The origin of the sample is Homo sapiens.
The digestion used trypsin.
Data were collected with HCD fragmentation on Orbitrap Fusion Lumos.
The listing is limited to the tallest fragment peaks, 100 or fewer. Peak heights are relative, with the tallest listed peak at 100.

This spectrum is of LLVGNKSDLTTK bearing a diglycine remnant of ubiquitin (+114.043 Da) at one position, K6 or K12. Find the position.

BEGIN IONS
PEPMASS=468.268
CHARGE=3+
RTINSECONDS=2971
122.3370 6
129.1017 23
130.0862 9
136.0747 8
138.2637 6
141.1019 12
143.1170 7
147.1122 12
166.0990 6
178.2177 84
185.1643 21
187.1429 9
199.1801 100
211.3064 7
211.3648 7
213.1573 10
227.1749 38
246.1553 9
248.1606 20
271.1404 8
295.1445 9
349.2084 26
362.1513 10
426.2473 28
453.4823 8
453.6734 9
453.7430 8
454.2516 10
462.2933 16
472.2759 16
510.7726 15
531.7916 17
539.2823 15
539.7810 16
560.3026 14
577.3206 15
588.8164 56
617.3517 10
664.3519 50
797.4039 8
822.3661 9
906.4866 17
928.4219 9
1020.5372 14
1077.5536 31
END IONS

y(2) at 248.1606, y(3) at 349.2084 and y(6) at 664.3519 can be explained by K6 but not by K12. Result: site K6, LLVGNK[GG]SDLTTK.

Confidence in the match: 99%
Ion assignments: 129.1017 [y(1)-H2O], 130.0862 [y(1)-NH3], 147.1122 [y(1)], 199.1801 [a(2)], 227.1749 [b(2)], 248.1606 [y(2)], 271.1404 [int VGN], 349.2084 [y(3)], 453.7430 [y(7)++], 462.2933 [y(4)], 510.7726 [y(8)++], 539.2823 [y(9)++], 539.7810 [y(9)++ isotope], 560.3026 [y(5)-NH3], 577.3206 [y(5)], 588.8164 [y(10)++], 664.3519 [y(6)], 906.4866 [y(7)], 1020.5372 [y(8)], 1077.5536 [y(9)]